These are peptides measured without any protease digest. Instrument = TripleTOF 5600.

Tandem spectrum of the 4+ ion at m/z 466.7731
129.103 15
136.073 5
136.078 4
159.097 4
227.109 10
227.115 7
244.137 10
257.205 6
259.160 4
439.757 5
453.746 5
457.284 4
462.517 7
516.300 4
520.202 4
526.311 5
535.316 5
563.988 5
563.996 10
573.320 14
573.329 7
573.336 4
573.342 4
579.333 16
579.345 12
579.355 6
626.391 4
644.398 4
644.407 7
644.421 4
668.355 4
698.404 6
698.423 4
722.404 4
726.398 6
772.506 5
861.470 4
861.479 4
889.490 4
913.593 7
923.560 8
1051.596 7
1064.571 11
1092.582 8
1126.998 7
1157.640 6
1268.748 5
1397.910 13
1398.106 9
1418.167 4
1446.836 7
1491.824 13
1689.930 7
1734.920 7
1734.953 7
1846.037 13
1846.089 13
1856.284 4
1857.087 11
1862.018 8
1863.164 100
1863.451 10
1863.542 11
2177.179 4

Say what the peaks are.
y5 644.407 | y6 772.506 | b2 244.137 | b7++ 453.746 | b8 1092.582 | b10++ 668.355 | b11 1491.824 | b13+++ 573.329 | y1-H2O 129.103 | y5-H2O 626.391 | b2-NH3 227.115 | b5-NH3 579.333 | b6-NH3 726.398 | precursor-NH3++++ 462.517 | immonium Y 136.078

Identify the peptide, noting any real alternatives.
SRVPRFYWKDRLLK 99%

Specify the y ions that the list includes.
y5 and y6.

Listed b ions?
b2, b7, b8, b10, b11 and b13.